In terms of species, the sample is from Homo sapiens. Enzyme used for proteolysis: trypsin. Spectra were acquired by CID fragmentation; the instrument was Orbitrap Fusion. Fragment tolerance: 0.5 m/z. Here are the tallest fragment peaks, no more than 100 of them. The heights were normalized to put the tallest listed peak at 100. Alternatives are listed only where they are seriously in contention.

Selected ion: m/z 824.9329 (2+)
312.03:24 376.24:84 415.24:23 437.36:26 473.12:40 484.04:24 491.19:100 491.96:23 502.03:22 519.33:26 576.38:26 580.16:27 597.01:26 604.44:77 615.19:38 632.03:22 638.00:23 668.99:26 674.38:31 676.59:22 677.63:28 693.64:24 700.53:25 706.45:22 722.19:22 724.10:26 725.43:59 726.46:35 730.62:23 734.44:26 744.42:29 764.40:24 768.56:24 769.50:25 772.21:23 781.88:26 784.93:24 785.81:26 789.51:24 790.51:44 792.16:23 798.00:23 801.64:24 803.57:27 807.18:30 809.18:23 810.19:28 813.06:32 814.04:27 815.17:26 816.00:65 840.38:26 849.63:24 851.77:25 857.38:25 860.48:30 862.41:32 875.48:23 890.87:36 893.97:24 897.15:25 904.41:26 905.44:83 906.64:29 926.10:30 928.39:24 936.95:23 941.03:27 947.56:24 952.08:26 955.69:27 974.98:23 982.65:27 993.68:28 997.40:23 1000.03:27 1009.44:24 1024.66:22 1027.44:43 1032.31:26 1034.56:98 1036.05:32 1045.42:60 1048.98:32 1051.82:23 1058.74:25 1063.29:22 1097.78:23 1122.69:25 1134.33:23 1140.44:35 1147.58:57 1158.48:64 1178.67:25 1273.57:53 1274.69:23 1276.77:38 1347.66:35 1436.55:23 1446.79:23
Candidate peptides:
1) STLAEIEDWLDK(tmt) | 0.99
Molecular formula: C71[13C]4H118N15[15N]O25 | Error: -2.8 ppm | Explained intensity: 33% | Backbone bonds with an ion: 9 of 11 | From protein: Myoferlin (MYOF, Q9NZM1) | Order taken from the database: S1-L3
Peak assignments:
376.24  y1
491.19  y2
604.44  y3
615.19  b6
674.38  y9 2+
744.42  b7
790.51  y4
816.00  parent-H2O 2+
905.44  y5
906.64  y5 M+1
1027.44  b9-H2O
1034.56  y6
1045.42  b9
1147.58  y7
1158.48  b10
1273.57  b11
1274.69  b11 M+1
1276.77  y8
1347.66  y9